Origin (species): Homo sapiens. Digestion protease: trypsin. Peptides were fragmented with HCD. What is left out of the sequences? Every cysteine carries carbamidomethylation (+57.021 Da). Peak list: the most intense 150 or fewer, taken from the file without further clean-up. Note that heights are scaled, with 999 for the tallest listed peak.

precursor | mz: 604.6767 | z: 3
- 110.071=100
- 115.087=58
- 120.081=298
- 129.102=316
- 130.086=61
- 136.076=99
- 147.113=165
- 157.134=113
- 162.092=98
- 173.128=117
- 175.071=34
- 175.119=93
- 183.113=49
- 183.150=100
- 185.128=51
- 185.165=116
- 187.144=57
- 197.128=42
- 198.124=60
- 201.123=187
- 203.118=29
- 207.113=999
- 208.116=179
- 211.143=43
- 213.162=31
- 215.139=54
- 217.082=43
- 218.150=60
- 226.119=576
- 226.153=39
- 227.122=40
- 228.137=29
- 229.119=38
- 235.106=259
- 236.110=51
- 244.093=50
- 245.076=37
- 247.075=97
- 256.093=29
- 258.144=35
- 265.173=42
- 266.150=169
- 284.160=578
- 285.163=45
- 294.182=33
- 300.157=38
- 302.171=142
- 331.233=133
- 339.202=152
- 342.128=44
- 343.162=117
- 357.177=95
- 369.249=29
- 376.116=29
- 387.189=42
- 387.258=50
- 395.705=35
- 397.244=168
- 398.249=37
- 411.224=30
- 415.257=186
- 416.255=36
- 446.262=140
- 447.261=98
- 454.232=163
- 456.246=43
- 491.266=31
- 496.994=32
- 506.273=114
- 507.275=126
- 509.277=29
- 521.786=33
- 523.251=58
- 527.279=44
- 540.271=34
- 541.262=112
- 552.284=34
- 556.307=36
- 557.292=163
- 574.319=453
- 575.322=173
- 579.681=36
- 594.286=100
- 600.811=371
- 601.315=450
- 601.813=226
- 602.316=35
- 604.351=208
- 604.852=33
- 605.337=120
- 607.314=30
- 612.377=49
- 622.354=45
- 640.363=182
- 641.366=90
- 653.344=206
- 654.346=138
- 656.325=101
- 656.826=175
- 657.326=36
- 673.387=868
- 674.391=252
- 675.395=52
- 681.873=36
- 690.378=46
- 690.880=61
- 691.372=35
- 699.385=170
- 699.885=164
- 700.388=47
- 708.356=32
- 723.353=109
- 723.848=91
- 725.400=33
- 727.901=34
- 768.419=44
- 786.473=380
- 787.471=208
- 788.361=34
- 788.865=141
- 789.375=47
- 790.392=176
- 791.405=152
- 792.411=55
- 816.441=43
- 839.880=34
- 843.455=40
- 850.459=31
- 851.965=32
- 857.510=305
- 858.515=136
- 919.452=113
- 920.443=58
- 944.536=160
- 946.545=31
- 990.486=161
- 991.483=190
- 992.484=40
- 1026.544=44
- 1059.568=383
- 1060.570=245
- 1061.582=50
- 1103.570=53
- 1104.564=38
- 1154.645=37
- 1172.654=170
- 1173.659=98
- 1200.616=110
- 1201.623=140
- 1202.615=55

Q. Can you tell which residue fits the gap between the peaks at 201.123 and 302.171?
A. The spacing comes out at 101.048. That corresponds to threonine (T), residue mass 101.048.

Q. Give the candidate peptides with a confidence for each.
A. ISTLPQLN(deam)SALVQDLAK - 99%

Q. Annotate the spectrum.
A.
- y1, 147.113
- y2, 218.150
- y3, 331.233
- y4, 446.262
- y5, 574.319
- y6, 673.387
- y7, 786.473
- y8, 857.510
- y9, 944.536
- y10, 1059.568
- y11, 1172.654
- y13^2, 699.385
- b2, 201.123
- b3, 302.171
- b4, 415.257
- b6, 640.363
- b10, 1026.544
- y1-H2O, 129.102
- y1-NH3, 130.086
- y5-H2O, 556.307
- y5-NH3, 557.292
- y11-H2O, 1154.645
- y13-H2O^2, 690.378
- y13-NH3^2, 690.880
- b2-H2O, 183.113
- b3-H2O, 284.160
- b4-H2O, 397.244
- b6-H2O, 622.354
- b8-H2O, 850.459
- a2, 173.128
- a4, 387.258
- internal DLA, 300.157
- internal LPQ, 339.202
- internal VQD, 343.162
- internal QLN(deam), 357.177
- internal LN(deam)SA, 387.189
- internal PQLN(deam), 454.232
- internal LVQD, 456.246
- internal PQLN(deam)S, 541.262
- b3-H2O iso1, 285.163
- b4-H2O iso1, 398.249
- y5 iso1, 575.322
- b6 iso1, 641.366
- y6 iso1, 674.391
- y6 iso2, 675.395
- y13^2 iso1, 699.885
- y13^2 iso2, 700.388
- y7 iso1, 787.471
- y8 iso1, 858.515
- y10 iso1, 1060.570
- y10 iso2, 1061.582
- y11 iso1, 1173.659

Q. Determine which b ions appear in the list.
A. b2, b3, b4, b6 and b10.